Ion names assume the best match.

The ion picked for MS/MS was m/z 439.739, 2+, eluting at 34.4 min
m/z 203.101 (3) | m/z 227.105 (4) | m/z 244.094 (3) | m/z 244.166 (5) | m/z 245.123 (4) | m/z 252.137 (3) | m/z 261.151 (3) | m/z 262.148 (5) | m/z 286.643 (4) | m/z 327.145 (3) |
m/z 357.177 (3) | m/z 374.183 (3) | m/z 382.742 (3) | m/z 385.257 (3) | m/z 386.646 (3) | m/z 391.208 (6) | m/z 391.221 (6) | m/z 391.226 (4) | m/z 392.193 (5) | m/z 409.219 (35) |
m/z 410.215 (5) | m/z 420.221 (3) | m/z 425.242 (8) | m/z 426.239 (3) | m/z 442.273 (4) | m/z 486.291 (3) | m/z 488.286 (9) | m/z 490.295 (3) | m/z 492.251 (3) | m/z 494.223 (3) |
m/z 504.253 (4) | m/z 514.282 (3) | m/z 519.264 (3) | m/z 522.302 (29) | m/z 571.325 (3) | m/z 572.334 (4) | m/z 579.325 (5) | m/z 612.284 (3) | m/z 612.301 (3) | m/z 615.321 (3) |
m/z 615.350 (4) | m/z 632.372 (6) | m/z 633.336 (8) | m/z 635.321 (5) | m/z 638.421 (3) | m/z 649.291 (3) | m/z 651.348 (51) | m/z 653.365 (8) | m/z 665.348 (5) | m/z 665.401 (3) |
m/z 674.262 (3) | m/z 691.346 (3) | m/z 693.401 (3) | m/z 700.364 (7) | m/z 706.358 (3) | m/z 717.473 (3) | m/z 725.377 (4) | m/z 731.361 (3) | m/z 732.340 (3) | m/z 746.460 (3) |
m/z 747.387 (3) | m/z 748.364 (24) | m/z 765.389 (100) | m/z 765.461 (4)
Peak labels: {"765.389": "y6", "651.348": "y5", "409.219": "y3", "522.302": "y4", "748.364": "y6-17", "633.336": "y5-18", "391.208": "y3-18", "392.193": "y3-17", "262.148": "y2", "245.123": "y2-17", "357.177": "b3", "244.094": "internal NE"}
Best match: INELFSR
Match confidence: very strong, 99%
Modified residues: none
Calculated monoisotopic mass: 877.4658 Da
Bonds covered: 5 of 6
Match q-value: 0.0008
Protein: L-asparaginase 2 (ansB, A0A5C6LLM2)
Position in protein: 97-103

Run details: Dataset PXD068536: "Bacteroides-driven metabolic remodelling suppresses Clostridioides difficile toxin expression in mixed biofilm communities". The origin of the sample is Phocaeicola dorei CL02T00C15. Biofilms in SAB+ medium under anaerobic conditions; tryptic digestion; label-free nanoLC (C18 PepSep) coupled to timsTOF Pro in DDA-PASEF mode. Experimental condition: strain: CL02T00C15; medium: SAB+ broth. Protease for the digest: trypsin. Spectrometer: timsTOF Pro.